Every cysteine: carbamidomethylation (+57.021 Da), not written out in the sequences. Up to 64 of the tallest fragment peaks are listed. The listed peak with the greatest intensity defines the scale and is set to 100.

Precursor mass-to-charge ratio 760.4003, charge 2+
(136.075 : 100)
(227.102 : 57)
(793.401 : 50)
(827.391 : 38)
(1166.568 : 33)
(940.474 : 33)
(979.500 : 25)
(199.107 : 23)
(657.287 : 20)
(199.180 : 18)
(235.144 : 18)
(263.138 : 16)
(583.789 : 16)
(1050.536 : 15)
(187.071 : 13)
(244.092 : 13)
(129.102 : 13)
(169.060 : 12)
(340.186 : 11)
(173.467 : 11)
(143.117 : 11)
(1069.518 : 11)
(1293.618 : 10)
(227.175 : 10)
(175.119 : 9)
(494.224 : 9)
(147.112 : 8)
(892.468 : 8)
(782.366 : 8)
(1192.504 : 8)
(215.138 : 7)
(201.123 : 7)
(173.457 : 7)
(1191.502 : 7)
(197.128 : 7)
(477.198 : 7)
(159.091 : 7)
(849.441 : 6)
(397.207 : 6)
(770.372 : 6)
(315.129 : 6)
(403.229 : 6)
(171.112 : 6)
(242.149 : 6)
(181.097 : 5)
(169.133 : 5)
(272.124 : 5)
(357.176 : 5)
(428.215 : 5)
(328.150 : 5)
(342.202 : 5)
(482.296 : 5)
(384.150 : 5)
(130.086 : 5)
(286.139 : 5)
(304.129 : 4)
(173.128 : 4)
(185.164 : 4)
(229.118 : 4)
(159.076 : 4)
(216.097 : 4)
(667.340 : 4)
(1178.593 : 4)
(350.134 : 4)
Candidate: LLDQASVPCFTIR
Posterior probability: 99%
PTMs: only the fixed ones; Formula: C67H110N18O20S; Theoretical neutral mass: 1518.7864 Da; Mass error: -0.3 ppm; Intensity explained: 20%; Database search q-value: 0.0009
Assignments:
| m/z | ion |
|---|---|
| 175.119 | y1 |
| 793.401 | y6 |
| 397.207 | y6++ |
| 892.468 | y7 |
| 979.500 | y8 |
| 1050.536 | y9 |
| 1178.593 | y10 |
| 1293.618 | y11 |
| 227.175 | b2 |
| 342.202 | b3 |
| 199.180 | a2 |

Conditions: Digestion protease: trypsin. Instrument used: Orbitrap Fusion. Fragmentation used: HCD.